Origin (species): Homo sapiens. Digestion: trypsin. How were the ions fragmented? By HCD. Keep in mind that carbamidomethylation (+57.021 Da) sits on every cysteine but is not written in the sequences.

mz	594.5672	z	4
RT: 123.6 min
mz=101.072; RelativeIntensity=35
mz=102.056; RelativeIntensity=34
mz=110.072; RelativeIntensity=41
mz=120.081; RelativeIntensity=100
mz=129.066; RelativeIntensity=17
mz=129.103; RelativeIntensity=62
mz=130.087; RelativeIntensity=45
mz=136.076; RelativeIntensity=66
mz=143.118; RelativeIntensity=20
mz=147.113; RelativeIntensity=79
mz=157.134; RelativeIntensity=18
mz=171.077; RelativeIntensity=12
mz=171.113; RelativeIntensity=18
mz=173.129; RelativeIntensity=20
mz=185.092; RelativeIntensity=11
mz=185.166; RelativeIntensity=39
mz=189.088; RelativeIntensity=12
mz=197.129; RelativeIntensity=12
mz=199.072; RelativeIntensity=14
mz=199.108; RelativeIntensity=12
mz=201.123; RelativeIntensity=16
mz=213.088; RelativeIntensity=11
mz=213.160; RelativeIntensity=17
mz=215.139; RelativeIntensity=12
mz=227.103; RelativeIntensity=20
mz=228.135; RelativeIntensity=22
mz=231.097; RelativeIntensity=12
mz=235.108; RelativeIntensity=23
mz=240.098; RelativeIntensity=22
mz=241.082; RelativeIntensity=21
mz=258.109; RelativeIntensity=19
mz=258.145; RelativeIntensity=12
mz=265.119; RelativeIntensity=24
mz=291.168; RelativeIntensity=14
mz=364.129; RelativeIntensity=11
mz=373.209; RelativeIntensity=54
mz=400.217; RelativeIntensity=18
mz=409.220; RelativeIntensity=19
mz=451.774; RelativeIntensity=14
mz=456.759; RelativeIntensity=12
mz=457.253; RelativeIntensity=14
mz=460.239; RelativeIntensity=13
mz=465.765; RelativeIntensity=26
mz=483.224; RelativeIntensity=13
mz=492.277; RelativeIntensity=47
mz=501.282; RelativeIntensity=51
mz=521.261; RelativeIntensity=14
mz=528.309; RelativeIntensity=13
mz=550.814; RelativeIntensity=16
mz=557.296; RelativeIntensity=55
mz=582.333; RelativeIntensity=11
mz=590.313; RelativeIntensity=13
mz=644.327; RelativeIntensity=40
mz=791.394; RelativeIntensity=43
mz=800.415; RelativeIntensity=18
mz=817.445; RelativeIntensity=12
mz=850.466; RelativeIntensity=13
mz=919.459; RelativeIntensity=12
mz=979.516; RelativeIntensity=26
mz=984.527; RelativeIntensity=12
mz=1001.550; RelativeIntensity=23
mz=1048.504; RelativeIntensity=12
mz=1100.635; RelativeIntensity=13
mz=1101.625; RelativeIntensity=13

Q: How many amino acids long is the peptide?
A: Residue count: 21.

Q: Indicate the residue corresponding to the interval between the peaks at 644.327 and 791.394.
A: The step is 147.067; phenylalanine (F) has residue mass 147.068 and matches it.

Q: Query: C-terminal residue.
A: Residue: lysine (K).

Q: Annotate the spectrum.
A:
- 120.081: imm(F)
- 147.113: y1
- 129.103: y1-H2O
- 557.296: y5
- 373.209: y3
- 501.282: b9 2+
- 492.277: b9-H2O 2+
- 130.087: y1-NH3
- 791.394: y7
- 110.072: imm(H)
- 644.327: y6
- 185.166: VI-CO internal
- 101.072: a1
- 102.056: imm(E)
- 465.765: b8 2+
- 1001.550: b9
- 235.108: FS internal
- 240.098: QE-H2O internal
- 228.135: b2
- 227.103: PE internal
- 143.118: AV-CO internal
- 409.220: b7 2+
- 258.109: QE internal
- 171.113: AV internal
- 400.217: b7-H2O 2+
- 800.415: b7-NH3
- 213.160: VI internal
- 550.814: b10 2+
- 457.253: b8-NH3 2+
- 1100.635: b10
- 460.239: y4
- 590.313: p-NH3 4+
- 456.759: b8-H2O 2+
- 199.108: PE-CO internal
- 1048.504: y9
- 817.445: b7
- 984.527: b9-NH3
- 258.145: y2-H2O
- 919.459: y8
- 185.092: SP internal

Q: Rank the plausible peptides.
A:
1) QVIHPNQIAVVQEQFSPSPEK - 0.99

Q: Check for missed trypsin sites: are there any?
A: Missed sites: 0.

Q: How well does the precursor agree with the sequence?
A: With a calculated m/z of 594.5643, the error comes to +4.9 ppm.